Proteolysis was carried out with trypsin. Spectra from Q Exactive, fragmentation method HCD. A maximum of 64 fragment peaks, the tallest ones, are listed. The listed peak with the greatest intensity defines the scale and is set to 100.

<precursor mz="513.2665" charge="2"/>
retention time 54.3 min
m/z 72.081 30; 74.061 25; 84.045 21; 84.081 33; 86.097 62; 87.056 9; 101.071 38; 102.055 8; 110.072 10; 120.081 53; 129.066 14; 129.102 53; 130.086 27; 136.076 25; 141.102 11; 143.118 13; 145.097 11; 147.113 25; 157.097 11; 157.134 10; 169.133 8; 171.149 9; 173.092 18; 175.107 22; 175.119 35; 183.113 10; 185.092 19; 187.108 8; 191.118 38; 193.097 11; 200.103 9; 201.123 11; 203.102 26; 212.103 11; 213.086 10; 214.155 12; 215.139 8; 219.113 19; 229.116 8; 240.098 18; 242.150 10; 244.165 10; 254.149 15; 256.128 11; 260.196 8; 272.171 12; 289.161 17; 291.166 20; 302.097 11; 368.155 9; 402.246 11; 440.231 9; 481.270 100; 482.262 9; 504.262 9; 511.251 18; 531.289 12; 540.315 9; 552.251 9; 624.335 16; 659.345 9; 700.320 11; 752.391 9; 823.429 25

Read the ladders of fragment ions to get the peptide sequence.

In neutral form, the 2+ precursor at m/z 513.2665 has a mass of 1024.518 Da.

y series, read from the C-terminus, beginning at water plus a proton (19.018):
y1 147.113: +128.095 = K
y3 291.166: +144.053 = perhaps G + S (order unknown)
y5 511.251: +220.085 = perhaps G + Y (order unknown)
y6 624.335: +113.084 = L/I
y7 752.391: +128.056 = Q
y8 823.429: +71.038 = A
Interval from the last y ion to the full peptide (MH+): 202.10 = perhaps A + M, or T + T (order unknown)

Reading, N- to C-terminus: <gap 202.10>AQL<gap 220.085><gap 144.053>K (unresolved stretches are given as masses). Each L may be isoleucine.

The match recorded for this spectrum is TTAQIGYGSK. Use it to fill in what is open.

Gap 202.10 -> TT (202.095)
Gap 220.085 -> GY (220.085)
Gap 144.053 -> GS (144.053)
The peptide's calculated mass is 1024.519 Da.

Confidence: very high, 99%
Peak assignments: L/I immonium (86.10) | y1-H2O (129.10) | Q immonium (101.07) | K-NH3 immonium (84.08) | y1-NH3 (130.09) | b2 (203.10) | y1 (147.11) | a1 (74.06) | Y immonium (136.08) | y8 (823.43) | a2 (175.11) | Q-NH3 immonium (84.05) | y3 (291.17) | b2-H2O (185.09) | y5 (511.25) | y6 (624.34) | y5++ (256.13) | precursor-H2O++ (504.26) | y7 (752.39)